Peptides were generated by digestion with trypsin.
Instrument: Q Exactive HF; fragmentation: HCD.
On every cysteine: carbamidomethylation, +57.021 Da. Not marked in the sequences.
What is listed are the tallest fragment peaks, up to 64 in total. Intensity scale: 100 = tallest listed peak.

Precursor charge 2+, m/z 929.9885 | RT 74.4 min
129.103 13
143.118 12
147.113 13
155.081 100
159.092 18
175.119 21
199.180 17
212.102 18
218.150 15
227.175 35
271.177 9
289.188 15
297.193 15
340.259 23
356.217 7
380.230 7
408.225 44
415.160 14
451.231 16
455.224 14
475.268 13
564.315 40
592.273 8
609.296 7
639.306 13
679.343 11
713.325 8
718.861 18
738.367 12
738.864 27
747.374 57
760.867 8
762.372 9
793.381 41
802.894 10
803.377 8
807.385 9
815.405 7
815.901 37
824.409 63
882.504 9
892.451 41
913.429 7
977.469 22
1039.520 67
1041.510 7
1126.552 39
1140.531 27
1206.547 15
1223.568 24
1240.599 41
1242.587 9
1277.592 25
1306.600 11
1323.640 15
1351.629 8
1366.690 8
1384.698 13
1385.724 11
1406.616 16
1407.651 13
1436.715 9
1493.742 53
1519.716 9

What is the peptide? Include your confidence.
LIILEHYSQASEWAAK [99%]

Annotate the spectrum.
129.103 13 y1-H2O
143.118 12 unknown
147.113 13 y1
155.081 100 unknown
159.092 18 imm(W)
175.119 21 unknown
199.180 17 a2
212.102 18 unknown
218.150 15 y2
227.175 35 b2
271.177 9 y3-H2O
289.188 15 y3
297.193 15 unknown
340.259 23 b3
356.217 7 int. ILE
380.230 7 unknown
408.225 44 unknown
415.160 14 unknown
451.231 16 unknown
455.224 14 unknown
475.268 13 y4
564.315 40 unknown
592.273 8 unknown
609.296 7 unknown
639.306 13 unknown
679.343 11 unknown
713.325 8 unknown
718.861 18 unknown
738.367 12 unknown
738.864 27 unknown
747.374 57 unknown
760.867 8 unknown
762.372 9 y7
793.381 41 unknown
802.894 10 unknown
803.377 8 unknown
807.385 9 unknown
815.405 7 unknown
815.901 37 unknown
824.409 63 unknown
882.504 9 b7
892.451 41 unknown
913.429 7 unknown
977.469 22 y9
1039.520 67 unknown
1041.510 7 unknown
1126.552 39 unknown
1140.531 27 y10
1206.547 15 unknown
1223.568 24 unknown
1240.599 41 unknown
1242.587 9 unknown
1277.592 25 y11
1306.600 11 unknown
1323.640 15 unknown
1351.629 8 unknown
1366.690 8 b12-H2O
1384.698 13 unknown
1385.724 11 unknown
1406.616 16 unknown
1407.651 13 unknown
1436.715 9 unknown
1493.742 53 unknown
1519.716 9 y13

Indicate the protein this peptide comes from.
Glucosamine-6-phosphate deaminase 1 (GNPDA1, P46926), residues 3 to 18.

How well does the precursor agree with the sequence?
Referenced to the computed m/z of 929.9885, the error is 0.0 ppm.